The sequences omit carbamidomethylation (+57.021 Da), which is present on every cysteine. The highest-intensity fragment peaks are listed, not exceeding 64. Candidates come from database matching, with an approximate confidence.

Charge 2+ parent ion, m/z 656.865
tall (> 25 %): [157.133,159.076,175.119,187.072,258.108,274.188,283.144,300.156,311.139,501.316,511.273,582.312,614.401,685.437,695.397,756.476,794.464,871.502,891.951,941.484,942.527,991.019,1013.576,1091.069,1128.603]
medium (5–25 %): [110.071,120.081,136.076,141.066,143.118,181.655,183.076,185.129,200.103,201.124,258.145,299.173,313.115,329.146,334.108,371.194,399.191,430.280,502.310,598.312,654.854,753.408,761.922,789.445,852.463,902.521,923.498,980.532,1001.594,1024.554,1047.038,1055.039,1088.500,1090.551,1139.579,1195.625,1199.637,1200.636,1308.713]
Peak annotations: {"175.119": "y1 +R", "430.280": "y4 +AAL", "501.316": "y5 +A", "614.401": "y6 +L", "685.437": "y7 +A", "756.476": "y8 +A", "871.502": "y9 +D", "1013.576": "y11 +AA", "1128.603": "y12 +D", "1199.637": "y13 +A", "185.129": "b2 +LA", "300.156": "b3 +D", "371.194": "b4 +A", "157.133": "a2", "258.108": "int. ADA", "329.146": "int. ADAA", "1200.636": "y13 iso1"}
ID: LADAADAALAAALR
How sure: 0.99
Monoisotopic mass: 1311.7147 Da; Share of listed intensity explained: 35%; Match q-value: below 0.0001; Species: Mycobacterium tuberculosis; Measured neutral mass: 1311.715 Da
Looks chimeric with: DASGIAQVVFRDPQDTEVLAQAHR, 4+, precursor 656.59. Ions: b2 187.072, y4 511.273, y5 582.312, y6 695.397, y7 794.464, y9 1024.554, y10 1139.579

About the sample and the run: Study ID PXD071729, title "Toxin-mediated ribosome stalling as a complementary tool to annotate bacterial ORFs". Derived from Mycobacterium tuberculosis H37Rv. Protease for the digest: trypsin. What were the spectra measured on? Orbitrap Eclipse.